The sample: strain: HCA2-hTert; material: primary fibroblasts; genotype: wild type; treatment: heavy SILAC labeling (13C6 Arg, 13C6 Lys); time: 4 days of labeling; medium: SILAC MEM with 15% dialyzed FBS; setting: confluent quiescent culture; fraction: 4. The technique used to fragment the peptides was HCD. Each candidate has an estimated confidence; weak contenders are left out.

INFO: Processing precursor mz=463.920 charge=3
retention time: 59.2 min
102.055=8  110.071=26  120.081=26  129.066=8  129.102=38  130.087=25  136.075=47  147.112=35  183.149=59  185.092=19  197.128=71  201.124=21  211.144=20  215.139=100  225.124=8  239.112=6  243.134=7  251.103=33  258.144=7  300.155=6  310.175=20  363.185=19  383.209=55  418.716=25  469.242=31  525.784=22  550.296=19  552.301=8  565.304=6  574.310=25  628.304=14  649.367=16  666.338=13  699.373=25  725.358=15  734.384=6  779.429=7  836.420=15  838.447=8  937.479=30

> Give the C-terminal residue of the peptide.
Lysine [K].

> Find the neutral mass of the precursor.
The expression (m/z − 1.00728) × 3 evaluates to 1388.738 Da.

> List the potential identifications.
ELPLTHFELYK
Chance of being right: 99%

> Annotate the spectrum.
a1	102.055
immonium H	110.071
immonium F	120.081
y1-H2O	129.102
y1-NH3	130.087
immonium Y	136.075
y1	147.112
internal LP-CO	183.149
internal LP	211.144
a2	215.139
b2-H2O	225.124
internal TH	239.112
b2	243.134
y2	310.175
y9³⁺	383.209
y6²⁺	418.716
y7²⁺	469.242
y8²⁺	525.784
y4	552.301
y9-H2O²⁺	565.304
y9²⁺	574.310
y5	699.373
internal PLTHFE	725.358
y6	836.420
b7	838.447
y7	937.479